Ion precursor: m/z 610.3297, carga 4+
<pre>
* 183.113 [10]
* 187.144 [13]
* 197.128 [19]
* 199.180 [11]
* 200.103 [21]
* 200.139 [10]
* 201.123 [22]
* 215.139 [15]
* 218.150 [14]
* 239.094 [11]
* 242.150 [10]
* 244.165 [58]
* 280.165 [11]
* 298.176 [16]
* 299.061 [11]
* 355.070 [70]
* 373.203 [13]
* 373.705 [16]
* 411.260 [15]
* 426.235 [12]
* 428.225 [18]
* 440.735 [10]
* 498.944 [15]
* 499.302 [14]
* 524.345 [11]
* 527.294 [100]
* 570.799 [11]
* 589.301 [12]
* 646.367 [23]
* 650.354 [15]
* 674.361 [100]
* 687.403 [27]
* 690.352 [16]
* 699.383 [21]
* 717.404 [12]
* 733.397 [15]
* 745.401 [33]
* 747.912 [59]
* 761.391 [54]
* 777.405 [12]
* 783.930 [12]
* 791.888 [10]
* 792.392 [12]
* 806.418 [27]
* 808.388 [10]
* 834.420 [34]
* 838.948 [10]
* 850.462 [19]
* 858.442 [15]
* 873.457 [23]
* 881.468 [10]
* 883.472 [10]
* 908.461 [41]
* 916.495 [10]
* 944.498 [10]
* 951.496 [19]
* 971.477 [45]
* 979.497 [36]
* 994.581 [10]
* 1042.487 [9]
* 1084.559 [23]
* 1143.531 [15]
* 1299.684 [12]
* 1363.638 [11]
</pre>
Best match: RAEAVFAQAPVTLLHGTSEEIAK (99%)
Modifications: none; Formula: C108H176N30O34; Backbone bonds with an ion: 12 of 22; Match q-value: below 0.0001; Protein: DNA helicase, putative (CT1622, Q8KC08); Location: 831-853; Species: Chlorobaculum tepidum; Precursor neutral mass: 2437.290 Da; Order not shown by the fragments: R1-A4, V11-L13, T17-I21, A22-K23
Matched peaks:
187.14  internal TL-CO
197.13  internal PV
200.10  internal AQ
200.14  y2-H2O
201.12  y2-NH3
215.14  internal TL
218.15  y2
280.17  internal PVT-H2O
298.18  internal PVT
373.20  b7 2+
411.26  internal PVTL
428.23  b4
498.94  y14 3+
524.35  internal PVTLL
527.29  b5
646.37  a6
674.36  b6
699.38  y13 2+
717.40  a7
745.40  b7
747.91  y14 2+
777.41  y7
834.42  y8
838.95  y16-NH3 2+
873.46  b8
916.50  b18-H2O 2+
944.50  b9
971.48  y9
1084.56  y10

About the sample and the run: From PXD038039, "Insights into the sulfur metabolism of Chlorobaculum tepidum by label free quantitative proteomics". In terms of species, the sample is from Chlorobaculum tepidum TLS. Recorded for this sample: material: whole cell lysate; time: 20 hours post incubation. For digestion, trypsin was used. The method of fragmentation was HCD.